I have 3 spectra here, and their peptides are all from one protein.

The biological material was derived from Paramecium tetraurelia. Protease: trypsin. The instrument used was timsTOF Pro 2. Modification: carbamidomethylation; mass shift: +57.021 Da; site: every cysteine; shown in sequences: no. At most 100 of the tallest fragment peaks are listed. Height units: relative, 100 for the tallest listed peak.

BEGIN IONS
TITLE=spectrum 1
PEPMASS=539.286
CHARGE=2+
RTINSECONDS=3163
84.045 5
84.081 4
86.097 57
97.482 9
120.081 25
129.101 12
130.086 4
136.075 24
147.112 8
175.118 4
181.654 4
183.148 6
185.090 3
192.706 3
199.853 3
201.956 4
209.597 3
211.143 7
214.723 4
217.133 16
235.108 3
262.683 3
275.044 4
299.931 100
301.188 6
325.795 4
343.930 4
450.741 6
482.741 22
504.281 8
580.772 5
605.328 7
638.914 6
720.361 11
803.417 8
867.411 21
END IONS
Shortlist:
- LPFDTPM[+15.9949]IK 99%
Ions assigned: 84.081 (imm(K-NH3)), 86.097 (imm(L/I)), 120.081 (imm(F)), 129.101 (y1-H2O), 130.086 (y1-NH3), 147.112 (y1), 183.148 (a2), 211.143 (b2), 450.741 (y8-CH4SO++), 482.741 (y8++), 504.281 (y4), 605.328 (y5), 720.361 (y6)

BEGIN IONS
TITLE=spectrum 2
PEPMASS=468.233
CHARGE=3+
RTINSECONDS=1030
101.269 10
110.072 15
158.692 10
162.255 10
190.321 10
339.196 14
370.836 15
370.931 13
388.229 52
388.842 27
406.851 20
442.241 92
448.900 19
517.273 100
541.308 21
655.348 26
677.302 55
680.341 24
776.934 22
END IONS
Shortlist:
- RAVDVNACEVNR 99%
Ions assigned: 388.229 (y3), 442.241 (b4), 517.273 (y4), 541.308 (b5), 655.348 (b6), 677.302 (y5)

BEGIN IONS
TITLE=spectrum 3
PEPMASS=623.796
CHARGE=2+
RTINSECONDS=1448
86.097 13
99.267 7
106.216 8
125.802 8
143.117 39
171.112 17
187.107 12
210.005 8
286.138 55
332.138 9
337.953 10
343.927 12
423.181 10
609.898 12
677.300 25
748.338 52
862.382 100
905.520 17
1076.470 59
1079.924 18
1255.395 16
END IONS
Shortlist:
- AVDVNACEVNR 99%
Ions assigned: 143.117 (a2), 171.112 (b2), 286.138 (b3), 423.181 (y7-NH3++), 677.300 (y5), 748.338 (y6), 862.382 (y7), 1076.470 (y9)

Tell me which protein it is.
Coronin (GSPATT00002623001, A0DQA6).

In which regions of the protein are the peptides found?
LPFDTPMIK (63-71), RAVDVNACEVNR (311-322), AVDVNACEVNR (312-322).

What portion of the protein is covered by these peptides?
The covered part amounts to 21 of 459 residues (5%).